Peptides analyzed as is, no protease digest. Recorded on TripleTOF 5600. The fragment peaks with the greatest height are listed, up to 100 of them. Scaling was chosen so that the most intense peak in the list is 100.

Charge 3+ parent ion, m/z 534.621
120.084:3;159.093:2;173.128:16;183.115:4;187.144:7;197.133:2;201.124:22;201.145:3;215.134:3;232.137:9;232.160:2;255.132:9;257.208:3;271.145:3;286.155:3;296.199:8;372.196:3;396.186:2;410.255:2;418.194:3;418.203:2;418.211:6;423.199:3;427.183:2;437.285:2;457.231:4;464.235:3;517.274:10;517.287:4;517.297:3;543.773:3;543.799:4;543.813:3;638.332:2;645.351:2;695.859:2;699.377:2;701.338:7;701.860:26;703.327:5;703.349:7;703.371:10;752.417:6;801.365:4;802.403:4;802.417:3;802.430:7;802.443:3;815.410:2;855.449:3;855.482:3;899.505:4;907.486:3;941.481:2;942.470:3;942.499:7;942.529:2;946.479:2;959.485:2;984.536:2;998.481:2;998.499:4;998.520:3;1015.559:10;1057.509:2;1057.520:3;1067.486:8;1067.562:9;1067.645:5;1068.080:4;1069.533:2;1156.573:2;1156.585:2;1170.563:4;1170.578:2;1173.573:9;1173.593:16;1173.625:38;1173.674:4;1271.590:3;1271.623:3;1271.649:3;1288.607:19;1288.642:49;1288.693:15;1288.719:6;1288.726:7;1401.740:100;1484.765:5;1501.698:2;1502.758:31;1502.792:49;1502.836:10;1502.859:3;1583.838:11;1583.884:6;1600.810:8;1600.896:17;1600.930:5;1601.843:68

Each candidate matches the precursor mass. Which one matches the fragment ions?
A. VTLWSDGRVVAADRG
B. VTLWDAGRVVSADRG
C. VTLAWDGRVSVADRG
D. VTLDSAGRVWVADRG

D, peptide VTLDSAGRVWVADRG. How many b and y ions match? 6 for A, 7 for B, 8 for C and 13 for D.

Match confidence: confident, 99%
Ion assignments:
| m/z | ion |
|---|---|
| 232.137 | y2 |
| 418.203 | y4 |
| 517.274 | y5 |
| 703.349 | y6 |
| 802.417 | y7 |
| 1015.559 | y9 |
| 543.799 | y10²⁺ |
| 1173.625 | y11 |
| 1288.642 | y12 |
| 1401.740 | y13 |
| 1502.758 | y14 |
| 201.124 | b2 |
| 899.505 | b9 |
| 941.481 | y8-NH3 |
| 998.520 | y9-NH3 |
| 1069.533 | y10-NH3 |
| 1156.585 | y11-NH3 |
| 1271.623 | y12-NH3 |
| 1484.765 | y14-H2O |
| 183.115 | b2-H2O |
| 296.199 | b3-H2O |
| 1067.562 | b10-H2O |
| 173.128 | a2 |
| 1601.843 | parent |
| 286.155 | internal VW |
| 159.093 | imm. W |